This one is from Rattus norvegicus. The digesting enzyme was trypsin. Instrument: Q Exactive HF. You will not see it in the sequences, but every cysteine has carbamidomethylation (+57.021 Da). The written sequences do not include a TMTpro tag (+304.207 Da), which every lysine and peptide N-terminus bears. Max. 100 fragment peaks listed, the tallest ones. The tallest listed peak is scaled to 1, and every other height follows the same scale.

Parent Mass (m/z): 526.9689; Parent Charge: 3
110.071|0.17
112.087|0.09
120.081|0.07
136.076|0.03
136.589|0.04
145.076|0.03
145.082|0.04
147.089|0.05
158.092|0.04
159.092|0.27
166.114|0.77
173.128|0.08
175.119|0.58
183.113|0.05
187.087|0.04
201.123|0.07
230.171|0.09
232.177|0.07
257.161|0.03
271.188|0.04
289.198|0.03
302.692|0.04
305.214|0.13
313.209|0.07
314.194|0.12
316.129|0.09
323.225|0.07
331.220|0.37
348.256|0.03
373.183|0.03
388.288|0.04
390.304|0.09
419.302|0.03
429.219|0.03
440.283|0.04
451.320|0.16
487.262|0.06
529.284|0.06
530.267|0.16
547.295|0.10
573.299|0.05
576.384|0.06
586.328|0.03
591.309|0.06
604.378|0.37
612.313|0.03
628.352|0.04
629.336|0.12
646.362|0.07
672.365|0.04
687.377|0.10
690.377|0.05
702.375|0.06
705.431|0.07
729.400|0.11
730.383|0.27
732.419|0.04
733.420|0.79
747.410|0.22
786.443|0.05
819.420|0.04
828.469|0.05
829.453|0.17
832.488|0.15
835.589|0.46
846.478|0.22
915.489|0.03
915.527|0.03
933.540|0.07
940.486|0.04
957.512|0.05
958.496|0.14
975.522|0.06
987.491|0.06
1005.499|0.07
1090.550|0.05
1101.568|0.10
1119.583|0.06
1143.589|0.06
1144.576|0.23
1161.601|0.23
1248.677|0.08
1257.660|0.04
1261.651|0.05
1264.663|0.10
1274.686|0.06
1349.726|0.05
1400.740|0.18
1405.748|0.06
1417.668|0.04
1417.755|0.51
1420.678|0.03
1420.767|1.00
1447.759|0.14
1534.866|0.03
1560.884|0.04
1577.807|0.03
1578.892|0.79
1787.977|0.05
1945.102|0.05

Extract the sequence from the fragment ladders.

The precursor has m/z 526.9689 and charge 3+, which gives a neutral mass of 1577.885 Da.

Start at 19.018 (water plus a proton) and follow the y series from the C-terminus:
y1 175.119: +156.101 = R
y2 331.220: +156.101 = R
y4 547.295: +216.075 = a gap, perhaps D + T, or E + S
y5 646.362: +99.067 = V
y6 747.410: +101.048 = T
y7 846.478: +99.068 = V
y8 975.522: +129.044 = E
y9 1161.601: +186.079 = W
From the end of the y ladder to the whole peptide (MH+): 417.29 = L/I with the terminal +304.21

We read the b series from the N-terminus, starting from a proton (1.007):
b2 604.378: +603.371 = a gap, perhaps L/I + W, after taking off the terminal +304.21
b3 733.420: +129.042 = E
b4 832.488: +99.068 = V
b5 933.540: +101.052 = T
b? 1248.677: +315.137 = a gap, perhaps E + W
From the last b ion up to MH+ less water: 312.20 = perhaps R + R

What the steps support is LWEVTV[216.075]RR; they leave the rest open. L = Leu or Ile.

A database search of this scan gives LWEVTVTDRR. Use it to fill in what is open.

216.075: TD, 216.075 by calculation
The peptide's calculated mass is 1577.885 Da.

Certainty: very strong
Annotated peaks: prec 1578.892, b(3) 733.420, y(2)^2+ 166.114, y(1) 175.119, b(2) 604.378, y(2) 331.220, y(6)-17 730.383, Imm-W 159.092, y(9) 1161.601, y(9)-17 1144.576, y(7) 846.478, y(6) 747.410, y(7)-17 829.453, y(4)-17 530.267, b(4) 832.488, y(8)-17 958.496, cleaved tag 305.214, y(2)-17 314.194, y(5)-17 629.336, y(6)-18 729.400, y(4) 547.295, Imm-R-17 112.087, a(1) 390.304, int. WE 316.129, int. VT-28 173.128, b(8) 1248.677, y(2)-18 313.209, y(5) 646.362, a(3) 705.431, int. VT 201.123, b(5) 933.540, y(9)-18 1143.589, y(4)-18 529.284, y(8) 975.522, a(2) 576.384, y(8)-18 957.512, y(7)-18 828.469, int. VT-18 183.113, y(5)-18 628.352, y(1)-17 158.092, b(5)-18 915.527, int. TDR 373.183, y(3)-17 429.219